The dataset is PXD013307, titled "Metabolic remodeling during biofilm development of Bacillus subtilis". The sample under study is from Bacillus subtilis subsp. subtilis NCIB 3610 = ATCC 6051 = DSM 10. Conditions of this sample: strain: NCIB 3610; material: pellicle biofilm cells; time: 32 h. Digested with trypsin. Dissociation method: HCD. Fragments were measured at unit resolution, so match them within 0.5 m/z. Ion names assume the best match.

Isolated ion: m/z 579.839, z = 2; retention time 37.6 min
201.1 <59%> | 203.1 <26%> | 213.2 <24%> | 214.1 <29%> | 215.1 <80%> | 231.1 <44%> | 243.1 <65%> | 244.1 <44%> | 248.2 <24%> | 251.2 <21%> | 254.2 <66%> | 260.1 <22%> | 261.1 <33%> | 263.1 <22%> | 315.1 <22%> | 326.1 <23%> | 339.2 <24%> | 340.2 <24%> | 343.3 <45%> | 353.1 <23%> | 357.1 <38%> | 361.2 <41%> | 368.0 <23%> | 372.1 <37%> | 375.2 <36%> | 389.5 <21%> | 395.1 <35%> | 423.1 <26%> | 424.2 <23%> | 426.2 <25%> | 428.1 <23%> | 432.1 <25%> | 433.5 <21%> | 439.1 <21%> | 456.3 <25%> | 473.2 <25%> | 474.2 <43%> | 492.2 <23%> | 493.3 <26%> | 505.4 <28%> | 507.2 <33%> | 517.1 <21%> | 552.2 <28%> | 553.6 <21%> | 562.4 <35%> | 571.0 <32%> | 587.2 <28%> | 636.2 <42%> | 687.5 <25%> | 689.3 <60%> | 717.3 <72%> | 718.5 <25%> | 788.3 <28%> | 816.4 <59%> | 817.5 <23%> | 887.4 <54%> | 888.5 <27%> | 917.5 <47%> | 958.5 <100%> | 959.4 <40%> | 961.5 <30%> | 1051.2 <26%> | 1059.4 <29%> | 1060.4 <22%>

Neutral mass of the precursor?
1157.663 Da, where the mass equals 2 times (m/z − 1.00728).

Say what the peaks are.
m/z 248.2: y2 +TK
m/z 361.2: y3 +L
m/z 474.2: y4 +L
m/z 717.3: y6 +NE
m/z 816.4: y7 +V
m/z 887.4: y8 +A
m/z 958.5: y9 +A
m/z 1059.4: y10 +T
m/z 201.1: b2 +VT
m/z 343.3: b4 +AA
m/z 456.3: y4-18
m/z 315.1: a4
m/z 571.0: parent-18^2
m/z 817.5: y7 isotope
m/z 888.5: y8 isotope
m/z 959.4: y9 isotope
m/z 1060.4: y10 isotope

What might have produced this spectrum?
VTAAVNELLTK
Match probability: 99%
Lower-ranked matches: none

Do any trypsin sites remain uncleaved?
Zero missed sites.